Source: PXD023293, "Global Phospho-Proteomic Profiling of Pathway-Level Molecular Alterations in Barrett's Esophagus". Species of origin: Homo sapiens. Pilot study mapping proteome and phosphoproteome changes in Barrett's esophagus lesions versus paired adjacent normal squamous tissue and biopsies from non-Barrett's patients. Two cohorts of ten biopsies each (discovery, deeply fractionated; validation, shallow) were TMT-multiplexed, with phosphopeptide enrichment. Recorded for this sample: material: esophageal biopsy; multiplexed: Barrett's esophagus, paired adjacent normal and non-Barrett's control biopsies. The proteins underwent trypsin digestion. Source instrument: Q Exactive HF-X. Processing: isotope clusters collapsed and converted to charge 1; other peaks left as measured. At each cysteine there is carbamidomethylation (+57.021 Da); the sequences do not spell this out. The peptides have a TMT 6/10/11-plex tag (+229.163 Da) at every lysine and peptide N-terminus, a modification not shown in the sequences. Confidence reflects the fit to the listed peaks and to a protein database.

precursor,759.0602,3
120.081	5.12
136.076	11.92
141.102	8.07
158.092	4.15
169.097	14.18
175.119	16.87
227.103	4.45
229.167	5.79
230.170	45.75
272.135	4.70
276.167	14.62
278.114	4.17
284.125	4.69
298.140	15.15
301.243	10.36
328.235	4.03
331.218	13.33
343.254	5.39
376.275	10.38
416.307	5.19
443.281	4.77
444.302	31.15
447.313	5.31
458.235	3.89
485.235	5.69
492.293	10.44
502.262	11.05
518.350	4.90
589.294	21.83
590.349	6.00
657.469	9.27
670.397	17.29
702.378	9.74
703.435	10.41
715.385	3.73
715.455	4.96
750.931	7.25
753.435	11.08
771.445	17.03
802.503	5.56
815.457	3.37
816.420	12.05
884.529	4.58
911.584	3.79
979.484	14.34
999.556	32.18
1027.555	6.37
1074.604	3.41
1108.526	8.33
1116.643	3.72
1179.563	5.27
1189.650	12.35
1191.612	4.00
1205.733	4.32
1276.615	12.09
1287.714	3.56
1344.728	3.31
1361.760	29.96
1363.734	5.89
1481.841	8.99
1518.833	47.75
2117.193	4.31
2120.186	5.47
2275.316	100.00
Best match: TLPETLDPAEYNISPETR
Estimated confidence: 0.99
Mods: only the fixed ones | Theoretical neutral mass: 2274.1582 Da | Precursor mass error: +0.2 ppm | Intensity explained: 46% | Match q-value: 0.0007 | Order taken from the database: P3-E4, P15-E16
Fragment ions:
- y1, 175.119
- y2, 276.167
- y4, 502.262
- y5, 589.294
- y6, 702.378
- y7, 816.420
- y8, 979.484
- y9, 1108.526
- y10, 1179.563
- y11, 1276.615
- b1, 331.218
- b2, 444.302
- b4, 670.397
- b5, 771.445
- b6, 884.529
- b7, 999.556
- y1-NH3, 158.092
- y4-NH3, 485.235
- b5-H2O, 753.435
- a2, 416.307
- int DPA, 284.125
- int PAE, 298.140
- immonium Y, 136.076
- intact tag, 230.170